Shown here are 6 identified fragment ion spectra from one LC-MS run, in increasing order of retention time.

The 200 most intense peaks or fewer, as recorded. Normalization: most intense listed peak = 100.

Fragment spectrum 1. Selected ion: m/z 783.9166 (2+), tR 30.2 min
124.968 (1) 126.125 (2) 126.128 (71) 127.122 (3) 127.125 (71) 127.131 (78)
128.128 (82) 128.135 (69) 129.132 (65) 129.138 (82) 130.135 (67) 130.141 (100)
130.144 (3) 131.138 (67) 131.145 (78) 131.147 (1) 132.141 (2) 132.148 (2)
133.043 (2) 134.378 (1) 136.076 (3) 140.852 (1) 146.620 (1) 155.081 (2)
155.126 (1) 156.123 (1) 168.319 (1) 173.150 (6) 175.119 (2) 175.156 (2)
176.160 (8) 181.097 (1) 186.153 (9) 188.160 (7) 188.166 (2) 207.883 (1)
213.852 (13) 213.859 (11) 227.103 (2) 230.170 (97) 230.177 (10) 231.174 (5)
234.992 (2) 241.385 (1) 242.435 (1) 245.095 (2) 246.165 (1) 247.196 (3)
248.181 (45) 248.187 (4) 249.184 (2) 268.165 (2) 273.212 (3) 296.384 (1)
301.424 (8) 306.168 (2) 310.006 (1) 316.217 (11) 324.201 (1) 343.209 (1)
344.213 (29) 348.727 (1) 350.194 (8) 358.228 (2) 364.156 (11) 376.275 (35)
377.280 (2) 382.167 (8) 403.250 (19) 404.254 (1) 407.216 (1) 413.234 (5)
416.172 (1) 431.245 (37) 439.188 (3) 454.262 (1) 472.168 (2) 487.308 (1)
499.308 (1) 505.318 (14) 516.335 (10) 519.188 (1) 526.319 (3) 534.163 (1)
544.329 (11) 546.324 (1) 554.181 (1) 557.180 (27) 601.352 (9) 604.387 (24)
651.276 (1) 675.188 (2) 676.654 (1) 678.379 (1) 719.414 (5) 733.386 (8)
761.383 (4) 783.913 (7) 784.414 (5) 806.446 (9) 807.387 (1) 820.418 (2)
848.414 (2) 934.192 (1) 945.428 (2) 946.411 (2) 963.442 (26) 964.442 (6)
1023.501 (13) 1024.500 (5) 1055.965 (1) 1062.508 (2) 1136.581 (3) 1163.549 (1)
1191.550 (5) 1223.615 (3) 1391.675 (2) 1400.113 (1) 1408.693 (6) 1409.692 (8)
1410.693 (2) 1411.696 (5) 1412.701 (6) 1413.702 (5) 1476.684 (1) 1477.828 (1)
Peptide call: (tmt)-NSIGC(cam)SDVEK(tmt) 99%
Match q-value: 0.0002; Stretches of unproven order: none
Annotated peaks: 130.141: tag reporter | 230.170: tag ion | 128.128: tag reporter | 129.138: tag reporter | 127.131: tag reporter | 131.145: tag reporter | 127.125: tag reporter | 126.128: tag reporter | 128.135: tag reporter | 130.135: tag reporter | 131.138: tag reporter | 129.132: tag reporter | 431.245: b2 | 376.275: y1 | 344.213: b1 | 963.442: b7 | 604.387: y3 | 403.250: a2 | 505.318: y2 | 1023.501: y7 | 544.329: b3 | 316.217: a1 | 516.335: a3 | 601.352: b4 | 806.446: y5 | 733.386: a5 | 783.913: precursor++ | 964.442: b7 M+1 | 719.414: y4 | 413.234: b2-H2O | 784.414: precursor++ M+1 | 231.174: tag ion M+1 | 1191.550: b9 | 1024.500: y7 M+1 | 761.383: b5 | 1136.581: y8 | 526.319: b3-H2O | 130.144: tag reporter | 127.122: tag reporter | 1223.615: y9 | 848.414: b6 | 126.125: tag reporter | 946.411: b7-NH3 | 1062.508: b8 | 133.043: imm C(cam) | 945.428: b7-H2O | 132.141: tag reporter M+1 | 377.280: y1 M+1 | 820.418: a6 | 132.148: tag reporter M+1 | 1163.549: a9 | 404.254: a2 M+1 | 487.308: y2-H2O | 131.147: tag reporter

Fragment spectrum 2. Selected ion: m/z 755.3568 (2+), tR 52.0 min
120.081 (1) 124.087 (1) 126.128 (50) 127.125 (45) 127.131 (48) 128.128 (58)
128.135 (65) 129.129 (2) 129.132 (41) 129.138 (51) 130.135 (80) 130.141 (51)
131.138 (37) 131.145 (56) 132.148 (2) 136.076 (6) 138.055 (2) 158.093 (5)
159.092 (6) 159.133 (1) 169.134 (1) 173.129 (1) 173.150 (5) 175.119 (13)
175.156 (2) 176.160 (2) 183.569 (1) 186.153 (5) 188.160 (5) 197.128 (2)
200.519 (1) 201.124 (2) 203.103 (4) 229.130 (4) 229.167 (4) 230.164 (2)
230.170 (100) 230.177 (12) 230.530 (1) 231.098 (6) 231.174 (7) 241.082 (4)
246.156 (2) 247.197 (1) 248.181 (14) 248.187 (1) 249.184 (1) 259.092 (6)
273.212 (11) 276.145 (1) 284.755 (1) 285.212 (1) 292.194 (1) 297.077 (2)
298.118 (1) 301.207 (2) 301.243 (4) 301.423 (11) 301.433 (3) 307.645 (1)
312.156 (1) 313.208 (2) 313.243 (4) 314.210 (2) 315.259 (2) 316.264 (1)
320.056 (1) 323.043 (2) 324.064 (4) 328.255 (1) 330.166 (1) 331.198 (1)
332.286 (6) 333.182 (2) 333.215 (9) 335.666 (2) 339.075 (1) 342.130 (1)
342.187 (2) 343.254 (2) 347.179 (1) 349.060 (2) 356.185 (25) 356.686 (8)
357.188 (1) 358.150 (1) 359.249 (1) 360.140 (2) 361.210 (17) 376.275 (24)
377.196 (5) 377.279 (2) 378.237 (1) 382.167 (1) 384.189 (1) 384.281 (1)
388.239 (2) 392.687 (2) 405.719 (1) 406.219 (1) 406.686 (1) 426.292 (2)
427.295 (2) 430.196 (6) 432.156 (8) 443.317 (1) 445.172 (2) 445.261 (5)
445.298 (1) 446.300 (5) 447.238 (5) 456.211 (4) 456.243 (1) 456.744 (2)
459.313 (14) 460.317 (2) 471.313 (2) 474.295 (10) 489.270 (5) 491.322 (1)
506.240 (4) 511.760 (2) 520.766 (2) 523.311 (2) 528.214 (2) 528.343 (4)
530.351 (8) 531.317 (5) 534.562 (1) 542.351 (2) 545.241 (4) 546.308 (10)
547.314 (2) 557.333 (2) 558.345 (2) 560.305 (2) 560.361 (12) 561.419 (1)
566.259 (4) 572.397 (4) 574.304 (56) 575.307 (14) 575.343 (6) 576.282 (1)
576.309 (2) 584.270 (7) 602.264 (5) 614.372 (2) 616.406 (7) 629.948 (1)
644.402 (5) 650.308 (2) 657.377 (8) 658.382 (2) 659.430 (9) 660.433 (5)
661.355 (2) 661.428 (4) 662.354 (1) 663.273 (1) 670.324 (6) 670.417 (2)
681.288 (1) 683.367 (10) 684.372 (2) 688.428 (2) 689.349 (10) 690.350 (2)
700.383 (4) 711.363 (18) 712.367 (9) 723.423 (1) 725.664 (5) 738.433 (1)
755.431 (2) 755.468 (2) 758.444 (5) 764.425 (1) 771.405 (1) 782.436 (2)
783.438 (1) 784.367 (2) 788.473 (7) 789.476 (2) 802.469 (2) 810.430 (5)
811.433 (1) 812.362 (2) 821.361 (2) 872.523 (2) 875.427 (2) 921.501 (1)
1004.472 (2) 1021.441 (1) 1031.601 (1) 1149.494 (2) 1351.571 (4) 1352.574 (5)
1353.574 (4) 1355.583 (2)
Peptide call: (tmt)-MQAEWEEMAR 90%
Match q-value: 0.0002; Stretches of unproven order: none
Annotated peaks: 230.170: tag ion | 130.135: tag reporter | 128.135: tag reporter | 128.128: tag reporter | 131.145: tag reporter | 129.138: tag reporter | 130.141: tag reporter | 126.128: tag reporter | 127.131: tag reporter | 127.125: tag reporter | 129.132: tag reporter | 131.138: tag reporter | 361.210: b1 | 175.119: y1 | 689.349: b4 | 333.215: a1 | 159.092: imm W | 158.093: y1-NH3 | 489.270: b2 | 377.196: y3 | 229.130: y2-NH3 | 506.240: y4 | 821.361: y6 | 129.129: tag reporter | 875.427: b5 | 246.156: y2 | 1149.494: y9 | 1004.472: b6 | 661.355: a4 | 690.350: b4 M+1 | 132.148: tag reporter M+1 | 560.305: b3 | 1021.441: y8 | 662.354: a4 M+1
Probable second peptide in the scan: (tmt)-ASGEHVTEEEIESLM(ox)K(tmt), charge 3, m/z 755.06; its peaks: 376.275: y1 | 388.239: b2 | 445.261: b3 | 523.311: y2 | 574.304: b4 | 711.363: b5 | 723.423: y4 | 810.430: b6

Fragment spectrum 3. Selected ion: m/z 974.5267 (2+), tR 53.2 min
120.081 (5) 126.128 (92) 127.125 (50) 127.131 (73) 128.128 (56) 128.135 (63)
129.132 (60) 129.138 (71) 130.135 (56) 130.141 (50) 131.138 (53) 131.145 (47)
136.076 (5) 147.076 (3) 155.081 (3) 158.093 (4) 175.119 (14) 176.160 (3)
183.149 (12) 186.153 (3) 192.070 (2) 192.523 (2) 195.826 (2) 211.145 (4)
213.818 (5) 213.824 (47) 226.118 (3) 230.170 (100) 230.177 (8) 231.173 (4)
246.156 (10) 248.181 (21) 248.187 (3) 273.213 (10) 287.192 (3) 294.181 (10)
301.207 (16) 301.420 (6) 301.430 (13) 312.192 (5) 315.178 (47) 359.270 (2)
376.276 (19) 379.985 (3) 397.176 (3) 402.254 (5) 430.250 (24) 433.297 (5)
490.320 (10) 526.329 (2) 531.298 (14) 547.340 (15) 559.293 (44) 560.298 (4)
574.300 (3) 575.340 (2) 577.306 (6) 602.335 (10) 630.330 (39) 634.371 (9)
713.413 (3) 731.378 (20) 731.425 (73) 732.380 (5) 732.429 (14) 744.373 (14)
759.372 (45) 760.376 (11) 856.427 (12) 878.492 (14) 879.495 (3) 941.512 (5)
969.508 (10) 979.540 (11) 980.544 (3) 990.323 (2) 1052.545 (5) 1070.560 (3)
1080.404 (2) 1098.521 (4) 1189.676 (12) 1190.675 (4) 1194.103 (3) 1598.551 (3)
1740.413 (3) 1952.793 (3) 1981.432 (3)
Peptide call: (tmt)-AEEAEPITFPSGGGK(tmt) 99%
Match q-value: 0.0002; Stretches of unproven order: none
Annotated peaks: 230.170: tag ion | 126.128: tag reporter | 731.425: y6 | 127.131: tag reporter | 129.138: tag reporter | 128.135: tag reporter | 129.132: tag reporter | 128.128: tag reporter | 130.135: tag reporter | 131.138: tag reporter | 130.141: tag reporter | 127.125: tag reporter | 131.145: tag reporter | 759.372: b5 | 559.293: b3 | 630.330: b4 | 430.250: b2 | 731.378: a5 | 376.276: y1 | 301.207: b1 | 547.340: y4 | 531.298: a3 | 878.492: y7 | 732.429: y6 M+1 | 1189.676: y10 | 856.427: b6 | 183.149: PI-CO internal | 979.540: y8 | 760.376: b5 M+1 | 602.335: a4 | 294.181: PIT-H2O internal | 273.213: a1 | 490.320: y3 | 969.508: b7 | 634.371: y5 | 1052.545: b8-H2O | 433.297: y2 | 120.081: imm F | 941.512: a7 | 312.192: PIT internal | 732.380: a5 M+1 | 402.254: a2 | 211.145: PI internal | 560.298: b3 M+1 | 231.173: tag ion M+1 | 1190.675: y10 M+1 | 980.544: y8 M+1 | 1070.560: b8 | 713.413: y6-H2O | 879.495: y7 M+1

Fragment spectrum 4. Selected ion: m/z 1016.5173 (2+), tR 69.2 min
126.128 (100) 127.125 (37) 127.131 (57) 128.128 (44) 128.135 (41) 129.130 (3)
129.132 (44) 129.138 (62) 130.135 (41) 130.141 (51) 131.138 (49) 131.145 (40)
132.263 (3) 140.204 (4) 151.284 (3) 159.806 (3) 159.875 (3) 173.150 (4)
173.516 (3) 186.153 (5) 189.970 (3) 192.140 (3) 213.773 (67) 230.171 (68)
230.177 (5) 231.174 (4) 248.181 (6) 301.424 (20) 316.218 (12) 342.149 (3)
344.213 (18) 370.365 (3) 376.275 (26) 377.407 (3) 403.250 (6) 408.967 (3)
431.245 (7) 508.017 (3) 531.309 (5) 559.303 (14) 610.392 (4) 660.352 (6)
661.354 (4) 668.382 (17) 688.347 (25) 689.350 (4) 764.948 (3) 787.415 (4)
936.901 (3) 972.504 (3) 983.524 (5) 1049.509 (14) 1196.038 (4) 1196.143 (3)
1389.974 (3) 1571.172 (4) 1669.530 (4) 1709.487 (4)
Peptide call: (tmt)-NSQEVFDLSDYEK(tmt) 99%
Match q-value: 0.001; Stretches of unproven order: F6-D7, L8-D10, Y11-E12
Annotated peaks: 126.128: tag reporter | 230.171: tag ion | 129.138: tag reporter | 127.131: tag reporter | 130.141: tag reporter | 131.138: tag reporter | 128.128: tag reporter | 129.132: tag reporter | 128.135: tag reporter | 130.135: tag reporter | 131.145: tag reporter | 127.125: tag reporter | 376.275: y1 | 688.347: b4 | 344.213: b1 | 668.382: y3 | 1049.509: b7 | 559.303: b3 | 316.218: a1 | 431.245: b2 | 660.352: a4 | 403.250: a2 | 531.309: a3 | 983.524: y6 | 231.174: tag ion M+1 | 689.350: b4 M+1 | 787.415: b5 | 661.354: a4 M+1 | 129.130: tag reporter

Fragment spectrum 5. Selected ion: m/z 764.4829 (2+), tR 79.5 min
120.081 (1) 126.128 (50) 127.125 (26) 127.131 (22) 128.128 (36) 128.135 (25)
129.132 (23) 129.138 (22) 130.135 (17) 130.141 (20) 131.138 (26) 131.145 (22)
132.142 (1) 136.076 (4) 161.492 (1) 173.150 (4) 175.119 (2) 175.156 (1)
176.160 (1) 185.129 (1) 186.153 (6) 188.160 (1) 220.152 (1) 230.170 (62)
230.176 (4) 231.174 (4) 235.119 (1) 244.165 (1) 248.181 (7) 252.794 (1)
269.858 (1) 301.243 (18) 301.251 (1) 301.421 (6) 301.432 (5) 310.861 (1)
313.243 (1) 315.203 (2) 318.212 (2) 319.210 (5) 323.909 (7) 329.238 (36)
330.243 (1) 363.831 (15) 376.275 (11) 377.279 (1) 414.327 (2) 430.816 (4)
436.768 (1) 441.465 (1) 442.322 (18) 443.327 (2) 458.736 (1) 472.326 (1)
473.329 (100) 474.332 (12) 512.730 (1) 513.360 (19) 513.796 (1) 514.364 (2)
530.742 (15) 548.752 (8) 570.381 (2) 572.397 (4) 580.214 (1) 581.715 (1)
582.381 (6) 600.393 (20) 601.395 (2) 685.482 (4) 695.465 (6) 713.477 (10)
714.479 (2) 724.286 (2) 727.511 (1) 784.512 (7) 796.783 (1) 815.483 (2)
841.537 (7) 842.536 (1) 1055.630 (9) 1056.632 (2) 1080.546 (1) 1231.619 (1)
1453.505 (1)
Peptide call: (tmt)-VLASLAGVDPK(tmt) 99%
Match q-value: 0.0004; Stretches of unproven order: V8-D9
Annotated peaks: 473.329: y2 | 230.170: tag ion | 126.128: tag reporter | 128.128: tag reporter | 329.238: b1 | 131.138: tag reporter | 127.125: tag reporter | 128.135: tag reporter | 129.132: tag reporter | 127.131: tag reporter | 131.145: tag reporter | 129.138: tag reporter | 600.393: b4 | 130.141: tag reporter | 513.360: b3 | 301.243: a1 | 442.322: b2 | 130.135: tag reporter | 474.332: y2 M+1 | 376.275: y1 | 713.477: b5 | 1055.630: b9 | 841.537: b7 | 784.512: b6 | 582.381: b4-H2O | 695.465: b5-H2O | 685.482: a5 | 231.174: tag ion M+1 | 572.397: a4 | 1056.632: b9 M+1 | 414.327: a2 | 815.483: y6 | 601.395: b4 M+1 | 443.327: b2 M+1 | 714.479: b5 M+1 | 514.364: b3 M+1 | 330.243: b1 M+1 | 377.279: y1 M+1 | 842.536: b7 M+1 | 132.142: tag reporter M+1 | 185.129: LA internal

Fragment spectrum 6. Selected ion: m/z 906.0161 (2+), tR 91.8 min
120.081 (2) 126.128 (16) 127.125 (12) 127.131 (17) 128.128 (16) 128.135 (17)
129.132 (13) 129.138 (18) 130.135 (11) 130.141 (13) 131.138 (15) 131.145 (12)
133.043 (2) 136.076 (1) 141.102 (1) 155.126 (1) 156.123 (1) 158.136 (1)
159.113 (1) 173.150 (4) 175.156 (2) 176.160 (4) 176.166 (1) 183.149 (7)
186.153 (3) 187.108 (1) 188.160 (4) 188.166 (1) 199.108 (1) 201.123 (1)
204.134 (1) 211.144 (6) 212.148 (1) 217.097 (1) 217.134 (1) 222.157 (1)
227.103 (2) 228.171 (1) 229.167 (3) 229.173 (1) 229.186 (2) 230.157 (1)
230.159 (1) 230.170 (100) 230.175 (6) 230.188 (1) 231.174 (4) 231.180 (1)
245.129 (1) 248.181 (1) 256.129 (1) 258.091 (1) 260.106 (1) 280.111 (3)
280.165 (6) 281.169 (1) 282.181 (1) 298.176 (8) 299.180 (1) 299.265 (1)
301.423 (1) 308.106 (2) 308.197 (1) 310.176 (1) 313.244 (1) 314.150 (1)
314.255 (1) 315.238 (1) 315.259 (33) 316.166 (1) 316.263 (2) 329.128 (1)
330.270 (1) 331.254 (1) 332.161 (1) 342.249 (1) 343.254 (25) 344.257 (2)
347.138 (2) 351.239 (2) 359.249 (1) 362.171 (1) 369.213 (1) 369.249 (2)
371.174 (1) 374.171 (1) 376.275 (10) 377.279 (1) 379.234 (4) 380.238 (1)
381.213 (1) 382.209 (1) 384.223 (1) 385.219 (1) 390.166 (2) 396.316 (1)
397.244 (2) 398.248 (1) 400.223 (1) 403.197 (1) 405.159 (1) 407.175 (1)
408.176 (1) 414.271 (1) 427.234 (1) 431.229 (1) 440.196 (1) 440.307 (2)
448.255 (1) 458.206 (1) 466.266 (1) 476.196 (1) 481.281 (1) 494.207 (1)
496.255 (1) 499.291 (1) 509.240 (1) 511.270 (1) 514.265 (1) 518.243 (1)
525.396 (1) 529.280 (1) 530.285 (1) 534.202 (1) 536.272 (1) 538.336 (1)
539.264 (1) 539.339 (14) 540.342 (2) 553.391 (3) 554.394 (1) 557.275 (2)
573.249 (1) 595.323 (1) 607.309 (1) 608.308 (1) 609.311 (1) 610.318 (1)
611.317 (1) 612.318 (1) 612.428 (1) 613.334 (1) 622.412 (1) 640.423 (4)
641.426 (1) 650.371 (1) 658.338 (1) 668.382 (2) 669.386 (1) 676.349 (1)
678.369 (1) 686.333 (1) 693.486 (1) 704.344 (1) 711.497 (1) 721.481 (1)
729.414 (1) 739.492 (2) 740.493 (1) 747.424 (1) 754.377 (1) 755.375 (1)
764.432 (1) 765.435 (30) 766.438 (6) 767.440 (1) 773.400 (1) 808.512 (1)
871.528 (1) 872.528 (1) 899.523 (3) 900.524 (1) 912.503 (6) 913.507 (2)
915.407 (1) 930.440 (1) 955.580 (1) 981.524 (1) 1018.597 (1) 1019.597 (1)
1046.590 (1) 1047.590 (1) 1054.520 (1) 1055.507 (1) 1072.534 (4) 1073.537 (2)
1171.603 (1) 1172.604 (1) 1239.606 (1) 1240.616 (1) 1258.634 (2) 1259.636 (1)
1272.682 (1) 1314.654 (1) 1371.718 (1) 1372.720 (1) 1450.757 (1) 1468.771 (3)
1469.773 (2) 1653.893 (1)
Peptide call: (tmt)-IPLSVC(cam)FPEYK(tmt) 99%
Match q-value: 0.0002; Stretches of unproven order: none
Annotated peaks: 230.170: tag ion | 315.259: a1 | 765.435: y4 | 343.254: b1 | 129.138: tag reporter | 127.131: tag reporter | 128.135: tag reporter | 126.128: tag reporter | 128.128: tag reporter | 131.138: tag reporter | 539.339: y2 | 130.141: tag reporter | 129.132: tag reporter | 127.125: tag reporter | 131.145: tag reporter | 130.135: tag reporter | 376.275: y1 | 298.176: PLS internal | 183.149: PL-CO internal | 280.165: PLS-H2O internal | 766.438: y4 M+1 | 912.503: y5 | 211.144: PL internal | 640.423: b4 | 1072.534: y6 | 231.174: tag ion M+1 | 1468.771: y10 | 553.391: b3 | 280.111: C(cam)F-CO internal | 899.523: b6 | 347.138: SVC(cam) internal | 227.103: PE internal | 316.263: a1 M+1 | 397.244: PLSV internal | 440.307: b2 | 308.106: C(cam)F internal | 1258.634: y8 | 668.382: y3 | 133.043: imm C(cam) | 540.342: y2 M+1 | 1469.773: y10 M+1 | 344.257: b1 M+1 | 739.492: b5 | 1073.537: y6 M+1 | 557.275: PLSVC(cam) internal | 390.166: PEY internal | 913.507: y5 M+1 | 120.081: imm F | 525.396: a3 | 1171.603: y7 | 622.412: b4-H2O | 871.528: a6 | 260.106: VC(cam) internal | 159.113: SV-CO internal | 1259.636: y8 M+1 | 612.428: a4 | 650.371: y3-H2O | 199.108: PE-CO internal | 201.123: LS internal | 1046.590: b7 | 1018.597: a7 | 704.344: PLSVC(cam)F internal | 711.497: a5 | 641.426: b4 M+1 | 900.524: b6 M+1 | 187.108: SV internal | 747.424: y4-H2O | 377.279: y1 M+1 | 299.180: PLS internal M+1 | 245.129: FP internal | 329.128: SVC(cam)-H2O internal | 1055.507: y6-NH3 | 554.394: b3 M+1 | 405.159: C(cam)FP internal | 721.481: b5-H2O | 374.171: FPE internal | 281.169: PLS-H2O internal M+1 | 1371.718: y9 | 534.202: C(cam)FPE internal | 1019.597: a7 M+1 | 1172.604: y7 M+1 | 217.134: FP-CO internal | 669.386: y3 M+1 | 407.175: VC(cam)F internal | 398.248: PLSV internal M+1 | 767.440: y4 M+2 | 740.493: b5 M+1 | 212.148: PL internal M+1 | 872.528: a6 M+1 | 1047.590: b7 M+1 | 136.076: imm Y | 1450.757: y10-H2O | 1372.720: y9 M+1 | 1054.520: y6-H2O | 494.207: SVC(cam)F internal | 1272.682: b9 | 359.249: y1-NH3

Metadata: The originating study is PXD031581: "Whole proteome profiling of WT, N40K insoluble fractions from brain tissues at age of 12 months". The sample under study is from Mus musculus. Recorded for this sample: run type: fraction series; material: hippocampus; time: 12 months of age; extract: RIPA-insoluble fraction (8 M urea, 2% SDS); tmt mix: wild type and N40K transgenic; fraction: 33. Digestion: trypsin. The spectra come from Q Exactive HF, and fragmentation was by HCD.